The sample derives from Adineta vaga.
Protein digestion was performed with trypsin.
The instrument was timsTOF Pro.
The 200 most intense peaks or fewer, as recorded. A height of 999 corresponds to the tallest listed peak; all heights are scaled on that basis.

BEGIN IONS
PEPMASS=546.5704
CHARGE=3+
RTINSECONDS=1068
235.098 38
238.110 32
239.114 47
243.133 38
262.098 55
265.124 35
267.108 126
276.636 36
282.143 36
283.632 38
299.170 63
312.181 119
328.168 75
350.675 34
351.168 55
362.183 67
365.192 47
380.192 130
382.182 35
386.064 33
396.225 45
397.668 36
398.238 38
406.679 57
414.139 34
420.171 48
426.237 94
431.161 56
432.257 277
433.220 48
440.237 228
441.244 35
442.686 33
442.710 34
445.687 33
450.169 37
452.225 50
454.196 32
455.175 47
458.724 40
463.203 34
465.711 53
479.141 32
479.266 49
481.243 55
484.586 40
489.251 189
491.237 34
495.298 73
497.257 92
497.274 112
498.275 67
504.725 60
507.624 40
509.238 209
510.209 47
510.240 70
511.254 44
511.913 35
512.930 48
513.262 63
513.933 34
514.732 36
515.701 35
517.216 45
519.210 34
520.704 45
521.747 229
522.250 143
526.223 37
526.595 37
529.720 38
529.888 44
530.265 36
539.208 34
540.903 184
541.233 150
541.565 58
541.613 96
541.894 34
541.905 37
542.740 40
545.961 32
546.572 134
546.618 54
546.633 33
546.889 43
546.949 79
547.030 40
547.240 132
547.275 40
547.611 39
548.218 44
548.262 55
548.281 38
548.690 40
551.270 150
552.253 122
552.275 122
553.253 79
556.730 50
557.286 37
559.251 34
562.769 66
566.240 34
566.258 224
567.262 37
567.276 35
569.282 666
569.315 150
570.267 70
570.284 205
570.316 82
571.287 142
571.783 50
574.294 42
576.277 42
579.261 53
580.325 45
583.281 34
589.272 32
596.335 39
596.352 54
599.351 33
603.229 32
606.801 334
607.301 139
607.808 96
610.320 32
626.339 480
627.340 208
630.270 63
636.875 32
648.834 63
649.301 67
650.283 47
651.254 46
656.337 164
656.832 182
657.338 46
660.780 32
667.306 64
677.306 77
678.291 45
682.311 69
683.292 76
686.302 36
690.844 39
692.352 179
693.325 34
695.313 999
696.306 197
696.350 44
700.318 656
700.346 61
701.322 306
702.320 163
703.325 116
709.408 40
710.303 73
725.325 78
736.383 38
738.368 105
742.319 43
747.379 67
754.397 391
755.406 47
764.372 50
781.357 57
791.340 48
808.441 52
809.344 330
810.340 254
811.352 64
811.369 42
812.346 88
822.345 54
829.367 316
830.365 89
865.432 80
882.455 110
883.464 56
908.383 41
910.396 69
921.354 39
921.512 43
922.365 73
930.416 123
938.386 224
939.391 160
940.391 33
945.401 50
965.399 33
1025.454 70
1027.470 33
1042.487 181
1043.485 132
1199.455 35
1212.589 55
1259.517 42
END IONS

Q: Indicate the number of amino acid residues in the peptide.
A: Number of residues: 13.

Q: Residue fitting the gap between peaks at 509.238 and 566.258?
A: A difference of 57.020 is observed; it matches glycine (G), residue mass 57.021.

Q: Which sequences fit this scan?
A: HELEGENEMEQHR
Confidence: 99%
Other candidates: none in contention

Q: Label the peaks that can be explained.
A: 239.11 -> a2, 243.13 -> int. EL, 267.11 -> b2, 283.63 -> b5++, 312.18 -> y2, 362.18 -> b3-H2O, 380.19 -> b3, 406.68 -> y6-NH3++, 440.24 -> y3, 441.24 -> y3 13C, 463.20 -> y7-H2O++, 481.24 -> a4, 509.24 -> b4, 510.24 -> b4 13C, 540.90 -> prec-NH3+++, 541.23 -> prec-NH3+++ 13C, 541.57 -> prec-NH3+++ 13C2, 541.89 -> prec-NH3+++ 13C3, 546.57 -> prec+++, 551.27 -> y4-H2O, 552.25 -> y4-NH3, 553.25 -> y4-NH3 13C, 556.73 -> y9-NH3++, 566.26 -> b5, 567.26 -> b5 13C, 569.28 -> y4, 570.28 -> y4 13C, 571.29 -> y4 13C2, 667.31 -> a6, 677.31 -> y11-H2O++, 682.31 -> y5-H2O, 683.29 -> y5-NH3, 686.30 -> y11++, 695.31 -> b6, 700.32 -> y5, 701.32 -> y5 13C, 702.32 -> y5 13C2, 703.33 -> y5 13C3, 742.32 -> y12-NH3++, 791.34 -> b7-H2O, 809.34 -> b7, 810.34 -> b7 13C, 811.37 -> y6-H2O, 812.35 -> y6-NH3, 829.37 -> y6, 830.37 -> y6 13C, 910.40 -> a8, 921.35 -> b8-NH3, 938.39 -> b8, 939.39 -> b8 13C, 940.39 -> b8 13C2

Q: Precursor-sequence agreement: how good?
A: By calculation the m/z is 546.5706, which means an error of -0.4 ppm.

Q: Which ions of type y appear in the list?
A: y2, y3, y4, y5, y6 and y11.